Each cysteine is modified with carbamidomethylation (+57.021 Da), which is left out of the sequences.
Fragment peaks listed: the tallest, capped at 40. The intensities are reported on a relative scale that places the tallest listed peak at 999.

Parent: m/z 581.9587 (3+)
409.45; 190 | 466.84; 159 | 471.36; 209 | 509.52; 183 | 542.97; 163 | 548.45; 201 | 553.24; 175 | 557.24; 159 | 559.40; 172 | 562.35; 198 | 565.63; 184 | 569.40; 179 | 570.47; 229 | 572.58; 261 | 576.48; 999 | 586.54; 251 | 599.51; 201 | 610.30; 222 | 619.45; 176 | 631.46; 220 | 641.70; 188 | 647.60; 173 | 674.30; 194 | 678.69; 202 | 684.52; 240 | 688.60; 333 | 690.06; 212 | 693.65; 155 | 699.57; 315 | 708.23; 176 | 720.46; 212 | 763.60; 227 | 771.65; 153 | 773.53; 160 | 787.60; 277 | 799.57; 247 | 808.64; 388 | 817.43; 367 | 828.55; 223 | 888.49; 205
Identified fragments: 548.45 [y5]; 619.45 [y6]; 720.46 [y7]; 817.43 [y8]; 409.45 [y8²⁺]; 699.57 [y13²⁺]; 763.60 [y14²⁺]; 799.57 [b7]
Peptide call: SMKDHVTKPTAMGQGR
Chance of being right: 99%
Alternatives: none close
Mods: none
Error: -0.8 ppm
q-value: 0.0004
Source protein: Protein FAM131B isoform X1 (FAM131B, A0ABM5FR88)
Location: 94-109
Protein's organism: Pogona vitticeps
Observed mass: 1742.854 Da

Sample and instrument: Derived from Pogona vitticeps. Enzymatic digestion was performed using trypsin. Recorded on Orbitrap Fusion Lumos. Fragment m/z values are accurate only to about 0.5.